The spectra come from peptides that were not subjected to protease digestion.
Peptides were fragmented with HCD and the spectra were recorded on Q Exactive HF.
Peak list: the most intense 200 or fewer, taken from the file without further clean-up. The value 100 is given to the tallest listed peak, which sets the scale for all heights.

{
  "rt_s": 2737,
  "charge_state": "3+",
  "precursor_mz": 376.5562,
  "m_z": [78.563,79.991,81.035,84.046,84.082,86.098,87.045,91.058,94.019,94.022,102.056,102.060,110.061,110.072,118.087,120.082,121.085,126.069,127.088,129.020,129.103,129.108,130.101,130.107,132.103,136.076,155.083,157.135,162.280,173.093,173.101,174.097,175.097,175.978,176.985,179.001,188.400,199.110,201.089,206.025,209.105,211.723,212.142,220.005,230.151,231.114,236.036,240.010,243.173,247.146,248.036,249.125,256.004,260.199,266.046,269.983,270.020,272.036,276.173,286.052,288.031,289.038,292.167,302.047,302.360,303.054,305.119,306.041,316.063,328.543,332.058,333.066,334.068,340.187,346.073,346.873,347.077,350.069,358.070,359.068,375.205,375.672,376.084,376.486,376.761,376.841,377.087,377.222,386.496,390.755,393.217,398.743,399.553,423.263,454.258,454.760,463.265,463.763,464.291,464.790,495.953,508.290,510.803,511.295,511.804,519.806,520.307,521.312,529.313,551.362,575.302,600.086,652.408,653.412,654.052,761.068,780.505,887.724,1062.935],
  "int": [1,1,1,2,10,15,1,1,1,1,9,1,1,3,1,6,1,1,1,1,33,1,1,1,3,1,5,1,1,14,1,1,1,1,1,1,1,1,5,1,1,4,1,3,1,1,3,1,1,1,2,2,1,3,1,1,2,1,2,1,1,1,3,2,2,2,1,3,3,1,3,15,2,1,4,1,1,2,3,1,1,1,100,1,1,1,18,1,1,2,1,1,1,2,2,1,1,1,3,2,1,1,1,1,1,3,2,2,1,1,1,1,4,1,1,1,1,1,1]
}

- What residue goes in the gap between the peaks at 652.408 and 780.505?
  The spacing of 128.097 matches lysine (K), whose residue mass is 128.095.

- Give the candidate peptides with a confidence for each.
    AEFKTKYKL | 99%

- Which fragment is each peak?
  84.046 (immonium E-H2O), 84.082 (immonium K-NH3), 86.098 (immonium L/I), 102.056 (immonium E), 120.082 (immonium F), 121.085 (immonium F M+1), 132.103 (y1), 136.076 (immonium Y), 173.093 (a2), 174.097 (a2 M+1), 201.089 (b2), 243.173 (y2-NH3), 260.199 (y2), 375.205 (internal TKY-H2O), 377.222 (internal FKT), 390.755 (y6++), 393.217 (internal TKY), 423.263 (y3), 464.291 (y7++), 464.790 (y7++ M+1), 519.806 (y8-H2O++), 520.307 (y8-H2O++ M+1), 521.312 (internal KTKY), 551.362 (y4), 652.408 (y5), 653.412 (y5 M+1), 780.505 (y6)

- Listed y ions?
  y1, y2, y3, y4, y5, y6 and y7.

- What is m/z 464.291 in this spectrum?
  m/z 464.291 is due to y7++, that is, the last 7 residues (FKTKYKL), charge 2+.